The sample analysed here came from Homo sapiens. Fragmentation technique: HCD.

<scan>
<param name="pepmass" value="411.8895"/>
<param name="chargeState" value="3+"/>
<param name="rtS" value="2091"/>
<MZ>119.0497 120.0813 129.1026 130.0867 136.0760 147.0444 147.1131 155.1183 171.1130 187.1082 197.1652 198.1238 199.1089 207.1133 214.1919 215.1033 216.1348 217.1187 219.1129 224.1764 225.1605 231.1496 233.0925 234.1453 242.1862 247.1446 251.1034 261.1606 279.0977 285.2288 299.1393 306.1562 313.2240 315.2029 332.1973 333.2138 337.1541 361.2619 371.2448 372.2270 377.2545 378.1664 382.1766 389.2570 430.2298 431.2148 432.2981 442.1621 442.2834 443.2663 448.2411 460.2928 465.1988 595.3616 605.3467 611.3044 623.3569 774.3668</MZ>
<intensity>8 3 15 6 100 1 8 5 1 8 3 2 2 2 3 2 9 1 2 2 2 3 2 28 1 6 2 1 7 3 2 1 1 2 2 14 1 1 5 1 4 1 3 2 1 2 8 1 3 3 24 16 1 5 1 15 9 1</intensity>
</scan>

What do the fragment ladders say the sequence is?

The 3+ precursor at m/z 411.8895 corresponds to a neutral mass of 1232.647 Da.

y ions in order from the C-terminus, measured from water plus a proton (19.018):
y1 147.1131: +128.0953 = K
y2 234.1453: +87.0322 = S
y3 333.2138: +99.0685 = V
y4 448.2411: +115.0273 = D
y5 611.3044: +163.0633 = Y
y6 774.3668: +163.0624 = Y
From the final y ion to the full peptide (MH+): 459.29 = a stretch of undetermined residues

b ladder, starting at 1.007 for a proton, read from the N-terminus:
b2 242.1862: +241.1789 = a gap (could be K + L/I, in either order)
b3 389.2570: +147.0708 = F
b4 460.2928: +71.0358 = A
b5 623.3569: +163.0641 = Y

Result: [241.1789]FAYYDVSK, incomplete where a mass is shown.

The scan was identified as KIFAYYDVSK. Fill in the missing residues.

The gap of 241.1789 is KI, calculated 241.179.
The peptide's calculated mass is 1232.644 Da.

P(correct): 99%
Peak identities: immonium F = 120.0813 | y1-H2O = 129.1026 | y1-NH3 = 130.0867 | immonium Y = 136.0760 | y1 = 147.1131 | VS internal = 187.1082 | a2 = 214.1919 | DV internal = 215.1033 | y2-H2O = 216.1348 | y2-NH3 = 217.1187 | FA internal = 219.1129 | b2-H2O = 224.1764 | b2-NH3 = 225.1605 | y2 = 234.1453 | b2 = 242.1862 | YD-CO internal = 251.1034 | IF internal = 261.1606 | YD internal = 279.0977 | y5 2+ = 306.1562 | y3-H2O = 315.2029 | IFA internal = 332.1973 | y3 = 333.2138 | a3 = 361.2619 | b3-H2O = 371.2448 | b3-NH3 = 372.2270 | YDV internal = 378.1664 | FAY internal = 382.1766 | b3 = 389.2570 | y4-H2O = 430.2298 | y4-NH3 = 431.2148 | a4 = 432.2981 | YYD internal = 442.1621 | b4-H2O = 442.2834 | b4-NH3 = 443.2663 | y4 = 448.2411 | b4 = 460.2928 | YDVS internal = 465.1988 | a5 = 595.3616 | b5-H2O = 605.3467 | y5 = 611.3044 | b5 = 623.3569 | y6 = 774.3668